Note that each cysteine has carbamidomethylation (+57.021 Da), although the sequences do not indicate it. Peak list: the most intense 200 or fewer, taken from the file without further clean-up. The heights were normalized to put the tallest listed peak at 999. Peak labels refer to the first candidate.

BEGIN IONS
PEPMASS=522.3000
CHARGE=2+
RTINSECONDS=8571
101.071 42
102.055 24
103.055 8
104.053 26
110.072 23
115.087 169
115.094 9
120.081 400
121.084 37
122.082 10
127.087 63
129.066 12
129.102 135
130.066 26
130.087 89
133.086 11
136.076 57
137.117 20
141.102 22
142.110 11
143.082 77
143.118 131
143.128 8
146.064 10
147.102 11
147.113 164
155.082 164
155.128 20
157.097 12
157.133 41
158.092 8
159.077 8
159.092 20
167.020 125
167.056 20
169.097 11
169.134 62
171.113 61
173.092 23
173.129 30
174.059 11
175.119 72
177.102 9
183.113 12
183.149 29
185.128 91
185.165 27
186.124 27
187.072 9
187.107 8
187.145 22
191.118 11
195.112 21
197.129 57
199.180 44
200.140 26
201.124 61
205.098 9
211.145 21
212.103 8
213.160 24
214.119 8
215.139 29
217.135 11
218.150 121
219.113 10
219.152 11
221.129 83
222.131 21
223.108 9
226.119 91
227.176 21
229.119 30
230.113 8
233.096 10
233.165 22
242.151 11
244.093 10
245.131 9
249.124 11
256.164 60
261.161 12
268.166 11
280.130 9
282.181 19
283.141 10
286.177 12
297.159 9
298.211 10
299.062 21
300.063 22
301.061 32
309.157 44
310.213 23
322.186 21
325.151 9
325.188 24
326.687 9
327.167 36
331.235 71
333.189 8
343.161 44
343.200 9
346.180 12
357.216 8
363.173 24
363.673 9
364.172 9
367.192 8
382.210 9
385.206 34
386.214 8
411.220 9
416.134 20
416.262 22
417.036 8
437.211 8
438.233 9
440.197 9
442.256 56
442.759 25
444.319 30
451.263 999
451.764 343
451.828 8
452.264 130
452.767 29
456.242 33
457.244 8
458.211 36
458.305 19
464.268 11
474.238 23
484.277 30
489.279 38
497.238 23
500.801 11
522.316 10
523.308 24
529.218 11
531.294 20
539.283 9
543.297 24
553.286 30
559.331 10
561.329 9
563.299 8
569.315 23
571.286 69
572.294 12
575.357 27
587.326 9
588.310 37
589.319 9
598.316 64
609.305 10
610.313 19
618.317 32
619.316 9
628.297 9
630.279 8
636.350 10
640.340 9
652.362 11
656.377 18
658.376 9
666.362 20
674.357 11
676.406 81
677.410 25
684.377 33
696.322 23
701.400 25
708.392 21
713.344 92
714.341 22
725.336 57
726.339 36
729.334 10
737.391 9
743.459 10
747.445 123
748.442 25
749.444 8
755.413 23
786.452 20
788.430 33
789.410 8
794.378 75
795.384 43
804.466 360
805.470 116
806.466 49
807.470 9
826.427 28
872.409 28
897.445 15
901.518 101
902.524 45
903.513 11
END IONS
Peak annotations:
101.071,int GA-28
104.053,immonium M
115.087,a1
127.087,int PG-28
129.066,int GA
129.102,y1-18
130.087,y1-17
143.082,b1
147.113,y1
155.082,int PG
157.133,int LA-28
173.092,int AT
185.128,int LA
199.180,int LL-28
200.140,y2-18
201.124,y2-17
212.103,int GAT-18
217.135,int ML-28
218.150,y2
219.152,y2 isotope
226.119,int PGA
227.176,int LL
230.113,int GAT
233.096,int TM
245.131,int ML
297.159,b3
298.211,int LLA
327.167,int PGAT
331.235,y3
346.180,int TML
442.256,y9-18^2
442.759,y9-18^2 isotope
444.319,y4
451.263,y9^2
451.764,y9^2 isotope
452.264,y9^2 2nd isotope
452.767,y9^2 3rd isotope
458.211,int PGATM
575.357,y5
676.406,y6
677.410,y6 isotope
747.445,y7
748.442,y7 isotope
749.444,y7 2nd isotope
786.452,y8-18
804.466,y8
805.470,y8 isotope
806.466,y8 2nd isotope
807.470,y8 3rd isotope
901.518,y9
902.524,y9 isotope
Ranked matches:
  (carb)-VPGATMLLAK [very strong]
Modified residues: carbamylation on the N-terminus | Molecular formula: C46H82N12O13S | Error: +0.9 ppm | Matched intensity: 53% | Precursor neutral mass: 1042.585 Da | Order not shown by the fragments: none

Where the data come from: The material is from Homo sapiens. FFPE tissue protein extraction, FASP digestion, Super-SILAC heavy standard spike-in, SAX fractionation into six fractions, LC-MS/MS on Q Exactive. Recorded for this sample: material: prostate tissue, formalin-fixed paraffin-embedded; method: Super-SILAC spike-in standard, SAX fractionation, Q Exactive; extract: whole cell protein extract, FASP digest. The proteins underwent trypsin digestion. The technique used to fragment the peptides was HCD.